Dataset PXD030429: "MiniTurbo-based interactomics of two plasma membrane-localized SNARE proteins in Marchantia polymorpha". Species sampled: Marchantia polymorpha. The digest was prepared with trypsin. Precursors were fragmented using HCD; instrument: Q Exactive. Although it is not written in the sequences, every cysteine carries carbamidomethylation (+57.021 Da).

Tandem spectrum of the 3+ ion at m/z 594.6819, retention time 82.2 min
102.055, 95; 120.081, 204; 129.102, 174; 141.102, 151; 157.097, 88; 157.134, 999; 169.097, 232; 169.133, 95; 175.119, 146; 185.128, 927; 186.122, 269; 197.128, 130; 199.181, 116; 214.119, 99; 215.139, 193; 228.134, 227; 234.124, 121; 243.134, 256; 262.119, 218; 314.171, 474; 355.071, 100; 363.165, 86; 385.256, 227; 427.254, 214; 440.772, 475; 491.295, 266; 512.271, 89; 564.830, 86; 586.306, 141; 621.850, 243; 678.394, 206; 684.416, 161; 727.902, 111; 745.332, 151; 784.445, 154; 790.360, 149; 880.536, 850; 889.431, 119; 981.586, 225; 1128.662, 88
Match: ALELLNFTPVNGKPIR, 99%
Formula: C82H136N22O22
Monoisotopic mass: 1781.0200 Da
Precursor mass error: +2.2 ppm
Explained intensity: 81%
Precursor neutral mass: 1781.024 Da
Peak identities:
102.055 → imm. E
120.081 → imm. F
157.134 → a2
169.133 → internal PV-CO
175.119 → y1
185.128 → b2
186.122 → internal GK
197.128 → internal PV
214.119 → internal VN
215.139 → internal LE-CO
228.134 → internal LN
234.124 → internal NF-CO
243.134 → internal LE
262.119 → internal NF
314.171 → b3
363.165 → internal NFT
385.256 → y3
427.254 → b4
440.772 → y8++
491.295 → y9++
564.830 → y10++
621.850 → y11++
678.394 → y12++
684.416 → y6
880.536 → y8
981.586 → y9
1128.662 → y10